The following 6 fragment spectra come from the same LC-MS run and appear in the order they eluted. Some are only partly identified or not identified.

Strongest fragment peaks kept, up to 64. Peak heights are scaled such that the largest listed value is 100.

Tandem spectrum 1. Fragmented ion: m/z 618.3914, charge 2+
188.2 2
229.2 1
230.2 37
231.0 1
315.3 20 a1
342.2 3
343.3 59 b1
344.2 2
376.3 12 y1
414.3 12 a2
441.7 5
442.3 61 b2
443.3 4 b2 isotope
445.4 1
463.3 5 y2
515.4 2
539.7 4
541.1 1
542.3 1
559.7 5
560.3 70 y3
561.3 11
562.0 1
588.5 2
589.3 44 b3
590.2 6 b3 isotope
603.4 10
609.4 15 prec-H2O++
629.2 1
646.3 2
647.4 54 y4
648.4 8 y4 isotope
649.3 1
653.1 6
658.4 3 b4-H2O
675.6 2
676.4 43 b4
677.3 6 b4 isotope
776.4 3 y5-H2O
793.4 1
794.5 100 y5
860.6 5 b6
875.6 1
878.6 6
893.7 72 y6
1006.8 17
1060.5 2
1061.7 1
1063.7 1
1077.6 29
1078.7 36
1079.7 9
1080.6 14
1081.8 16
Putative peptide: (+229.16)-LVFSPSK(+229.16), almost certain
Protein: Alpha-2-macroglobulin (A2M, P01023) | Position in protein: 450-456 | Neutral mass: 1234.768 Da | Residues the ladder does not order: none

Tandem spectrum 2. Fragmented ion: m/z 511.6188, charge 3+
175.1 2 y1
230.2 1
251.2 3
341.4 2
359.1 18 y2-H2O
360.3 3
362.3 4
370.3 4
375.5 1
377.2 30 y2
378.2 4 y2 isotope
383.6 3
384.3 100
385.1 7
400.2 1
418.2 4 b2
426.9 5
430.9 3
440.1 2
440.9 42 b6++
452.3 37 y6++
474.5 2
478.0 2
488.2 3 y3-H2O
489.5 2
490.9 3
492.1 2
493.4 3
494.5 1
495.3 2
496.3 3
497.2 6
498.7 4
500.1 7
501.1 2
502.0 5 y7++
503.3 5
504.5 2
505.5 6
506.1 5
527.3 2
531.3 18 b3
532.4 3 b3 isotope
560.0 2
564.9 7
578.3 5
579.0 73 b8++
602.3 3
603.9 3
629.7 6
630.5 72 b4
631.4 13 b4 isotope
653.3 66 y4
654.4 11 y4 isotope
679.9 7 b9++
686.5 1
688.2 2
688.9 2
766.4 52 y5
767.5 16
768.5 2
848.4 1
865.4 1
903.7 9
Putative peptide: (+229.16)-TSIVHLFEW(+15.99)R, highly likely
Neutral mass: 1531.835 Da | Residues the ladder does not order: T1-S2, F7-E8

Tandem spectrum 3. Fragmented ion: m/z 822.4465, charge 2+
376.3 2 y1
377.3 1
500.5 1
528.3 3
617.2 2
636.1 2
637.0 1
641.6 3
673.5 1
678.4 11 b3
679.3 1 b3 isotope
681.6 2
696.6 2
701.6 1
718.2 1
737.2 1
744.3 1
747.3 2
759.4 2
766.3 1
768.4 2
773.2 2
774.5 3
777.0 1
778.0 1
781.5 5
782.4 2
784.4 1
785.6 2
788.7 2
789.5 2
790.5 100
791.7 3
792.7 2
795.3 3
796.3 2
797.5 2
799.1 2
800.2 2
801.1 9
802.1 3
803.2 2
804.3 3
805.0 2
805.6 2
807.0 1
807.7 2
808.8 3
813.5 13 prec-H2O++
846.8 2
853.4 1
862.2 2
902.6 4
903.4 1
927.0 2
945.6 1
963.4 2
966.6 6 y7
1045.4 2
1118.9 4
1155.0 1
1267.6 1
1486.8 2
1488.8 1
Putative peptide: (+229.16)-FWDLATGTM(+15.99)K(+229.16), more likely than not
Neutral mass: 1642.878 Da

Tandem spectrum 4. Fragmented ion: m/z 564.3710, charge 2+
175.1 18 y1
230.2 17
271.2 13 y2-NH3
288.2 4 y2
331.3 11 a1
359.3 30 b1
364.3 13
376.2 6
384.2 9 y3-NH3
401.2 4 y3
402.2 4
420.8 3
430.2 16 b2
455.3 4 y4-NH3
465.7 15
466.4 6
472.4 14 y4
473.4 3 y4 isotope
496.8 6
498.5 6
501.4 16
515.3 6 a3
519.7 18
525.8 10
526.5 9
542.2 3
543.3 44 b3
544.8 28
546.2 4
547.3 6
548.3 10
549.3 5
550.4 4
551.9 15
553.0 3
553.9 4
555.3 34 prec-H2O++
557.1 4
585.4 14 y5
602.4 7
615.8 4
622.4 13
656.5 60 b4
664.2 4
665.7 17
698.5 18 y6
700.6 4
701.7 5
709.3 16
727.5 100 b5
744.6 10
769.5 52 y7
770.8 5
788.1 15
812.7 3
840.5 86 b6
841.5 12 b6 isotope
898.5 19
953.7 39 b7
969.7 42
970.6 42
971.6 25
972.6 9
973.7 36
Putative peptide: (+229.16)-EALIALLR, almost certain
Protein: Plastin-2 (LCP1, P13796) | Position in protein: 246-253 | Neutral mass: 1126.727 Da | Residues the ladder does not order: none

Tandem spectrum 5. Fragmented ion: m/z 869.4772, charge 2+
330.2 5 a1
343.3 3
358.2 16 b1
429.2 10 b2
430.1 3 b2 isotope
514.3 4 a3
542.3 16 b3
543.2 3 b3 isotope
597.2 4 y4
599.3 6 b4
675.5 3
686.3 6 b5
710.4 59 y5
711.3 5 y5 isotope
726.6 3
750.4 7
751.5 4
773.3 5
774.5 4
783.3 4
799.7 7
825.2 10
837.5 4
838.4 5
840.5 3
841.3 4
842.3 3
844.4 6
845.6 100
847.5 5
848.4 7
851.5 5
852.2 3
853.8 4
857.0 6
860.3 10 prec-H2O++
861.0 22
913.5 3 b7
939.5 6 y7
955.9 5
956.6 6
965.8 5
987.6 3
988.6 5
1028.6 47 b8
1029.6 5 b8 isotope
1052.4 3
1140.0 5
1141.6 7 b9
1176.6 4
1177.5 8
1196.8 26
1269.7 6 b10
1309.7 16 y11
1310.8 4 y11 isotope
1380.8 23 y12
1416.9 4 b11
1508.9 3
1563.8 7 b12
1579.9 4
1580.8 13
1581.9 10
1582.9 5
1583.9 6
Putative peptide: (+229.16)-QALGSLNDLQFFR, almost certain
Protein: Zinc-alpha-2-glycoprotein (AZGP1, P25311) | Position in protein: 48-60 | Neutral mass: 1736.940 Da | Residues the ladder does not order: none

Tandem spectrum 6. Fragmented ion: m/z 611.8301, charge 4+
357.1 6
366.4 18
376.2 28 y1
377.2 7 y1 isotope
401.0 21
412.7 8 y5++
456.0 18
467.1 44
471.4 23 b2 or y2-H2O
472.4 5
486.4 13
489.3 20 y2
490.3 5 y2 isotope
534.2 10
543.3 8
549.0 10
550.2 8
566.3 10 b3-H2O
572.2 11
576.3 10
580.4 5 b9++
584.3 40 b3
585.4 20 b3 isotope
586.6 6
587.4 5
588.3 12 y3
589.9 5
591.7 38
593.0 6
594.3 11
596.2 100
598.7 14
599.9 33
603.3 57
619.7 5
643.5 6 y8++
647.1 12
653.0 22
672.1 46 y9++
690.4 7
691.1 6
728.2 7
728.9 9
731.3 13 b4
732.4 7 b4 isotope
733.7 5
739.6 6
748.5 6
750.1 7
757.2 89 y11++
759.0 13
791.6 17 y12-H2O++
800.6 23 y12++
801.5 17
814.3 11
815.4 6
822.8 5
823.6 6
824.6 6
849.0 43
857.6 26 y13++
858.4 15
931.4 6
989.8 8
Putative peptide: (+229.16)-IQLM(+15.99)NSGIGWFQPDVLK(+229.16), carrying an aluminium ion in place of three protons (+23.958 Da) at an undetermined site, highly likely
Protein: BPI fold-containing family B member 1 (BPIFB1, Q8TDL5) | Position in protein: 407-423 | Neutral mass: 2443.291 Da

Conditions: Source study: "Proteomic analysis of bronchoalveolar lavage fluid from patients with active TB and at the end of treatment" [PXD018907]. The sample is from Homo sapiens. The sample: material: bronchoalveolar lavage fluid supernatant; mixed groups: active TB pretreatment and end of treatment in one TMT set; extract: albumin and IgG depleted, C18 StageTip fractionated peptides; fraction: fraction 8. Digested with trypsin. MS2 spectra: CID, acquired on Orbitrap Fusion Lumos. Fragment m/z values are accurate only to about 0.5.